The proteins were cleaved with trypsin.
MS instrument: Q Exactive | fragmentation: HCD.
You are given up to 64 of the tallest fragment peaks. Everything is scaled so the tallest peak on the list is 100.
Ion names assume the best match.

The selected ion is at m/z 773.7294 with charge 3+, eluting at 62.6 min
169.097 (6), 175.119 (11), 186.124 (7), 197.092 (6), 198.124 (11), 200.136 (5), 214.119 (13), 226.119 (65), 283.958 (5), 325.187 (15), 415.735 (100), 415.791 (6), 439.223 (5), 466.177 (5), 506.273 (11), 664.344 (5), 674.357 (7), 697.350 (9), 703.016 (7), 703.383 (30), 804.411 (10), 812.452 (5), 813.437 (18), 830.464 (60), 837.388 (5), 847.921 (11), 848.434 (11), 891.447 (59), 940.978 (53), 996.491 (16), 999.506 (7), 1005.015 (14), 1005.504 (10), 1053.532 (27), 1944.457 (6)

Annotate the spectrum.
175.119 (y1+) | 506.273 (y4+) | 830.464 (y7+) | 415.735 (y7++) | 703.383 (y12++) | 804.411 (y14++) | 847.921 (y15++) | 891.447 (y16++) | 940.978 (y17++) | 1005.015 (y18++) | 1053.532 (y19++) | 214.119 (b2+) | 812.452 (y7-H2O+) | 813.437 (y7-NH3+) | 999.506 (y9-NH3+) | 996.491 (y18-NH3++) | 197.092 (b2-NH3+) | 186.124 (a2+) | 169.097 (internal-PA) | 198.124 (internal-PQ-CO) | 226.119 (internal-PQ) | 325.187 (internal-PQV)

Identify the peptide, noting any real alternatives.
VNPQVSSSDYLLADPARPFSR
Confidence: very high, 99%

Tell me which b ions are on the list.
b2.

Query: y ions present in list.
y1, y4, y7, y12, y14, y15, y16, y17, y18 and y19.